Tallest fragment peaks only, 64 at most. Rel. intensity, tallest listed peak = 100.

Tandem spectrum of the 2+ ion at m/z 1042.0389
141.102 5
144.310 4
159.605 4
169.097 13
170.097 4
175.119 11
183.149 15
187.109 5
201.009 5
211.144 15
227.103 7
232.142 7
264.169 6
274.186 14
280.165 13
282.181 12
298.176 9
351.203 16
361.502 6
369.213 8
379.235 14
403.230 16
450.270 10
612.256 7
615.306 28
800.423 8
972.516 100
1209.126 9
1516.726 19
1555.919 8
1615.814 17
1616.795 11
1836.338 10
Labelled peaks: 175.12 (y1), 274.19 (y2), 403.23 (y3), 615.31 (y5), 972.52 (y8), 1516.73 (y13), 169.10 (b2), 282.18 (b3), 369.21 (b4), 264.17 (b3-H2O), 351.20 (b4-H2O), 450.27 (b5-H2O), 141.10 (a2), 183.15 (internal-PI-CO), 187.11 (internal-SV), 211.14 (internal-PI), 280.17 (internal-PIS-H2O), 298.18 (internal-PIS)
Sequences that fit:
1. APISVVSVENDPLFPDEVR: confident, 99%
Modified residues: none
Chemical formula: C93H147N23O31
Error: -0.0 ppm
Bonds covered: 9 of 18
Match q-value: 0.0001
From protein: Protein AIM2 (MMYC01_208082, A0A175VZ61)
Location: 255-273
Measured neutral mass: 2082.063 Da
Residues whose order the peaks leave open: A1-P2, S7-D11, P12-F14, P15-D16

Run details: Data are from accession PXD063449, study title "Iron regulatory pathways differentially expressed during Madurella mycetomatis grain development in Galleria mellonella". Source species: Madurella mycetomatis. Recorded for this sample: strain: MM55; material: mycelia; treatment: iron limitation; time: 7 days; medium: iron-deplete yeast nitrogen base with glucose and glutamine, pH 6.5; extract: SDS lysate, FASP tryptic digest. Digested with trypsin. Instrument used: Q Exactive. Fragmentation used: HCD.